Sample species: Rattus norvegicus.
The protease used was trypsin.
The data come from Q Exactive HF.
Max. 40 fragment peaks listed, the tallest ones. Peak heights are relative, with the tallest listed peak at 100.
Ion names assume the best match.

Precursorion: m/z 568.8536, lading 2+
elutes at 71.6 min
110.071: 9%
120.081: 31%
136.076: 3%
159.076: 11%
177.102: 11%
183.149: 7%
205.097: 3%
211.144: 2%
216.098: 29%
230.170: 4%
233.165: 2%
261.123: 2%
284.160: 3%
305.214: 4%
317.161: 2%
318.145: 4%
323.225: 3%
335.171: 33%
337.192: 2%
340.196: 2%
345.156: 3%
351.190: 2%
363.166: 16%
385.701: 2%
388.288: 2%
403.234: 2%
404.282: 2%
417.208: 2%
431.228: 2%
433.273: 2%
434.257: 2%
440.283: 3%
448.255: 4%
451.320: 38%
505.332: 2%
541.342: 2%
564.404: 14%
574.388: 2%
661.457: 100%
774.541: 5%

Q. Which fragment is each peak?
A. 120.081 imm. F, 159.076 b2, 177.102 int GF-CO, 183.149 int IP-CO, 205.097 int GF, 211.144 int IP, 216.098 b3, 305.214 intact tag, 335.171 a4, 345.156 b4-H2O, 363.166 b4, 451.320 y1, 564.404 y2, 661.457 y3, 774.541 y4

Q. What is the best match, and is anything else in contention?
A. SAGFIPIK[TMTpro]
How sure: 99%

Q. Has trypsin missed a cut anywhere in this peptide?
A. None were missed.

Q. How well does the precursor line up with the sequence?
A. The deviation from the calculated m/z of 568.8536 is +0.1 ppm.